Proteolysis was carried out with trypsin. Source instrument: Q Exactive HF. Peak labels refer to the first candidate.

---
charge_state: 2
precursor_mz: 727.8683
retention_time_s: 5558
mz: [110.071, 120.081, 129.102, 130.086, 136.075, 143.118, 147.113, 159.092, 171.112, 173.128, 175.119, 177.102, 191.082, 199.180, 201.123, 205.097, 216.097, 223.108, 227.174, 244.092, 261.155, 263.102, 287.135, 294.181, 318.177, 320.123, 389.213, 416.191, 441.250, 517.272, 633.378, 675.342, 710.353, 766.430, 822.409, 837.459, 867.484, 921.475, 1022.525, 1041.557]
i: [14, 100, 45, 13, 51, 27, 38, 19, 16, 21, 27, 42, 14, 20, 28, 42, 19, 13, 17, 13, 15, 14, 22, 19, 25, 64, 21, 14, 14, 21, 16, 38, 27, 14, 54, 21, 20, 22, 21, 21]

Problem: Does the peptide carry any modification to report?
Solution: The answer is no.

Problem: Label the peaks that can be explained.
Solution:
147.113	y1
261.155	y2
318.177	y3
389.213	y4
517.272	y6
675.342	y8
822.409	y9
921.475	y10
1022.525	y11
205.097	b2
320.123	b3
129.102	y1-H2O
130.086	y1-NH3
177.102	a2
173.128	internal TV-CO
201.123	internal TV
216.097	internal GTG
263.102	internal FD
287.135	internal GTGA
120.081	immonium F

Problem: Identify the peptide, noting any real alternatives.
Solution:
1. GFDLTVFGTGAAGNK: 99%

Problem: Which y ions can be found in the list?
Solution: y1, y2, y3, y4, y6, y8, y9, y10 and y11.

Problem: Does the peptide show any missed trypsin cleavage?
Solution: Count: 0.